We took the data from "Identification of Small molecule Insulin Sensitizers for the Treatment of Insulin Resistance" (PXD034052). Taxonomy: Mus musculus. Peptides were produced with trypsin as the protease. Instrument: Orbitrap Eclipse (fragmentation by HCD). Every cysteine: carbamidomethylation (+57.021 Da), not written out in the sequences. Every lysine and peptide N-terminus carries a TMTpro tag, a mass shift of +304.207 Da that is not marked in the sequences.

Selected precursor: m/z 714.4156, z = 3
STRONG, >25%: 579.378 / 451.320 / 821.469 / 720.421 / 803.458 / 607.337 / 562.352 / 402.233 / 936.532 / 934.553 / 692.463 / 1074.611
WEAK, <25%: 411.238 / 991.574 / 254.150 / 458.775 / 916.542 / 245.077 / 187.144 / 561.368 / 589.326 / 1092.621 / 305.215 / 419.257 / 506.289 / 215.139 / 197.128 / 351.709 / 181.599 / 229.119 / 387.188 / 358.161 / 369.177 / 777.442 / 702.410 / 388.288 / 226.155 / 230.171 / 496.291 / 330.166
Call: NSTLTIGTIDEIQK
Probability: 0.99
Precursor error: +0.6 ppm | Backbone bonds with an ion: 12 of 13 | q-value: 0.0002 | Protein's organism: Mus musculus | Stretches of unproven order: D10-E11
Interpreted peaks: y1+ +K at 451.320; y2+ +Q at 579.378; y3+ +I at 692.463; y5+ +DE at 936.532; b1+ +N at 419.257; b2+ +S at 506.289; b3+ +T at 607.337; b4+ +L at 720.421; b5+ +T at 821.469; b6+ +I at 934.553; b7+ +G at 991.574; b8+ +T at 1092.621; y2-H2O+ at 561.368; y2-NH3+ at 562.352; b3-H2O+ at 589.326; b4-H2O+ at 702.410; b5-H2O+ at 803.458; b6-H2O+ at 916.542; b8-H2O+ at 1074.611; int(TL-CO) at 187.144; int(TL-H2O) at 197.128; int(TL) at 215.139; int(ID) at 229.119; int(DE) at 245.077; int(TID) at 330.166; int(IDE) at 358.161; int(GTID) at 387.188; whole tag at 305.215